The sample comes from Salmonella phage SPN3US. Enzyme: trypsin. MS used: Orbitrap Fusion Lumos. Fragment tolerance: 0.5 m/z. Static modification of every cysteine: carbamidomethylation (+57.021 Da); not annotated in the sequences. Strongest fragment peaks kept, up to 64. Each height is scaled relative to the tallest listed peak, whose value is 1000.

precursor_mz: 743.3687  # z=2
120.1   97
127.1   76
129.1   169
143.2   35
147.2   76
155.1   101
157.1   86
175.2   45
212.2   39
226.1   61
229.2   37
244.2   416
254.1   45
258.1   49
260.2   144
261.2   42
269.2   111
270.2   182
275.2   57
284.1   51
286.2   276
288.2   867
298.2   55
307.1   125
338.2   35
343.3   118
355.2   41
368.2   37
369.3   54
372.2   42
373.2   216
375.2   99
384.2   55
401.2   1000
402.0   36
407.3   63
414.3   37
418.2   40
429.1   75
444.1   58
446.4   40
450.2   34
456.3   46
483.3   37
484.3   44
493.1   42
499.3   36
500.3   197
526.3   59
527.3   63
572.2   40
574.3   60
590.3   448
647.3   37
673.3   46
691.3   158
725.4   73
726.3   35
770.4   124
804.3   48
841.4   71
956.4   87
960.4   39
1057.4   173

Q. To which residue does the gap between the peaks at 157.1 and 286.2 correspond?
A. The distance between the peaks is 129.1, which fits the residue mass of glutamate (E), 129.0.

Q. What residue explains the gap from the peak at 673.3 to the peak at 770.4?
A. Here the gap is 97.1, a match for proline (P) with its residue mass of 97.1.

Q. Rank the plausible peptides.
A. GVEMLDAPVSGGEPK
Est. probability: 95%
Also possible: GIDMLDAPVSGGEPK (5%)

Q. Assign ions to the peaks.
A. [(244.2, "y2"), (286.2, "b3"), (373.2, "y3"), (129.1, "a2 or y1-18"), (770.4, "y8"), (269.2, "b3-17"), (956.4, "y10"), (157.1, "b2"), (147.2, "y1"), (226.1, "y2-18"), (574.3, "y6"), (258.1, "a3"), (673.3, "y7"), (355.2, "y3-18")]